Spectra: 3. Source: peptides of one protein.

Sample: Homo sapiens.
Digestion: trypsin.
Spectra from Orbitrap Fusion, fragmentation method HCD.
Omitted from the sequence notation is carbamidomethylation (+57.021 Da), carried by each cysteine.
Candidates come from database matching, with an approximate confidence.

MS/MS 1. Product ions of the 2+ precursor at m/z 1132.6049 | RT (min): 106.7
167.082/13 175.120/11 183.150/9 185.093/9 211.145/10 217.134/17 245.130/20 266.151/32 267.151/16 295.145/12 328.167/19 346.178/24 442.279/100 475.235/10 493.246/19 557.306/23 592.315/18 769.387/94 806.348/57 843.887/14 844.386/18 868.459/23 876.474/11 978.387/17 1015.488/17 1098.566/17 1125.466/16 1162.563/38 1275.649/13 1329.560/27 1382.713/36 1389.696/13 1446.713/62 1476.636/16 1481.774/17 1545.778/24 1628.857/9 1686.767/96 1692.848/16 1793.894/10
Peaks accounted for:
* 175.120 = y1+
* 442.279 = y4+
* 557.306 = y5+
* 769.387 = y7+
* 868.459 = y8+
* 1015.488 = y9+
* 1162.563 = y10+
* 1275.649 = y11+
* 1389.696 = y12+
* 1446.713 = y13+
* 1545.778 = y14+
* 1692.848 = y15+
* 1793.894 = y16+
* 1098.566 = y10-CH4SO+
* 1382.713 = y13-CH4SO+
* 1481.774 = y14-CH4SO+
* 1628.857 = y15-CH4SO+
* 183.150 = int. LP-CO
* 211.145 = int. LP
* 217.134 = int. PF-CO
* 245.130 = int. PF
* 328.167 = int. PFT-H2O
* 346.178 = int. PFT
* 493.246 = int. PFTF
* 592.315 = int. PFTFV
Leading candidate: LLPFTFVGNLFM[+15.9949]VPDDPLGR
Chance of being right: 99%

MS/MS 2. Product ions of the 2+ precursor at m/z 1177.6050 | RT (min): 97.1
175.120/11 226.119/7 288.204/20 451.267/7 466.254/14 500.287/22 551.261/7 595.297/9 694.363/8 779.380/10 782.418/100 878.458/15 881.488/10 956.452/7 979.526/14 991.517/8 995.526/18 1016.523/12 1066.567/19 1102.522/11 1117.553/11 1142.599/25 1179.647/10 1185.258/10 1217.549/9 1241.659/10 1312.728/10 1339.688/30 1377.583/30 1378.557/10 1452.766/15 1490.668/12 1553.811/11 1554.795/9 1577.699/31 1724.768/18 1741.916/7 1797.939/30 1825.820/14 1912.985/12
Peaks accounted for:
* 175.120 = y1+
* 288.204 = y2+
* 500.287 = y4+
* 782.418 = y7+
* 881.488 = y8+
* 995.526 = y9+
* 1066.567 = y10+
* 1179.647 = y11+
* 1339.688 = y12+
* 1452.766 = y13+
* 1553.811 = y14+
* 1797.939 = y16+
* 226.119 = int. QP
Leading candidate: EALQDPFTLCLANVPGQPDLR
Chance of being right: 99%
Apparently also in the isolation window: VLGPYTFSICDTSNFSDYIR/2 at m/z 1178.06, with y3+ 451.267, y9+ 1102.522, y10+ 1217.549, y11+ 1377.583, y12+ 1490.668, y13+ 1577.699, y14+ 1724.768, y15+ 1825.820

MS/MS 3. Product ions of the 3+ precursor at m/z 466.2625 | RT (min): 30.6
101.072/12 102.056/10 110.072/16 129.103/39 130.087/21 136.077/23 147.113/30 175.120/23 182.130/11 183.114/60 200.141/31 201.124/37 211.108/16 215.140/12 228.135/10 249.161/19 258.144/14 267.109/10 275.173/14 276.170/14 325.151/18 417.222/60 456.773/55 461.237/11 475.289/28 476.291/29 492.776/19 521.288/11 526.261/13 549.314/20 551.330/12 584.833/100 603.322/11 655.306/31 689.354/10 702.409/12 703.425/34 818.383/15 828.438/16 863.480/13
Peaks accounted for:
* 175.120 = y1+
* 417.222 = y5+
* 603.322 = y7+
* 828.438 = y9+
* 492.776 = y10++
* 549.314 = y11++
* 584.833 = y12++
* 211.108 = b2-H2O+
* 551.330 = b5-H2O+
* 276.170 = b5-H2O++
* 863.480 = b8-H2O+
* 102.056 = a1+
* 201.124 = a2+
* 526.261 = int. PQSVGG
* 101.072 = imm Q
Leading candidate: EVALRPQSVGGGAR
Chance of being right: 99%

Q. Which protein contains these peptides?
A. Protein KHNYN (KHNYN, O15037).

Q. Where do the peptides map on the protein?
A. EVALRPQSVGGGAR (284-297), EALQDPFTLCLANVPGQPDLR (418-438), LLPFTFVGNLFMVPDDPLGR (563-582).

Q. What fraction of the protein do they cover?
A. In residues: 55 of 678, or 8%.